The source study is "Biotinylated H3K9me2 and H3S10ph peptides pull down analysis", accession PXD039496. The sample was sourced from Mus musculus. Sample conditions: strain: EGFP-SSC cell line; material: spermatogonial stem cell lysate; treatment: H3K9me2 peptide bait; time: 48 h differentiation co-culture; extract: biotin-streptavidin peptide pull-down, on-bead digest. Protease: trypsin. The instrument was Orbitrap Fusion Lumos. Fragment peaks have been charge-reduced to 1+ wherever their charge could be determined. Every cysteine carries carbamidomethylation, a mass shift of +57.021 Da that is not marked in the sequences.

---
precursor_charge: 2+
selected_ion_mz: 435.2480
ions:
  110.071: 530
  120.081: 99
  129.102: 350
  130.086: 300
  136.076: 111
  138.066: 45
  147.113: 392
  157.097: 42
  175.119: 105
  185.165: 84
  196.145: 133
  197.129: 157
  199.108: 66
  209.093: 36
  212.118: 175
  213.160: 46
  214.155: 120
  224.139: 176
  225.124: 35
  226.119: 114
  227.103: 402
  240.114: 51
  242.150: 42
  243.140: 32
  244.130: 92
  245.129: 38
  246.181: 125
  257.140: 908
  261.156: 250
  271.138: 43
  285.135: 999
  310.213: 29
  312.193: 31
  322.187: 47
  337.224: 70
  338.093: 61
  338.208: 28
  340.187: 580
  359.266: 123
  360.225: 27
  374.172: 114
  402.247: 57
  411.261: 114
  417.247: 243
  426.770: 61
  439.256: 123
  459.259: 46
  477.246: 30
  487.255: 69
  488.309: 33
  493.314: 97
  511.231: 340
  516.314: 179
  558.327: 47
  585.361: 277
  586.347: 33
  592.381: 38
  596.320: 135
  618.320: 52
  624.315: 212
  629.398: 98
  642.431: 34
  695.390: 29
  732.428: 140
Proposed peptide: HFPELVK, probability 99%
Mods: none; Elemental formula: C42H64N10O10; Calculated mass: 868.4807 Da; Explained intensity: 67%; Cleavages seen: 6 of 6; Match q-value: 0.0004; Protein's organism: Mus musculus; Observed mass: 868.481 Da; Cleavage: one end was not made by the enzyme
Annotated peaks:
- y1, 147.113
- y2, 246.181
- y3, 359.266
- y4, 488.309
- y5, 585.361
- y6, 732.428
- b2, 285.135
- b4, 511.231
- b5, 624.315
- y1-18, 129.102
- y1-17, 130.086
- a2, 257.140
- a5, 596.320
- LV-28 internal, 185.165
- PE-28 internal, 199.108
- PE-18 internal, 209.093
- LV internal, 213.160
- PE internal, 227.103
- FP internal, 245.129
- PEL internal, 340.187
- FPE internal, 374.172
- PELV internal, 439.256
- FPEL internal, 487.255
- immonium H, 110.071
- immonium F, 120.081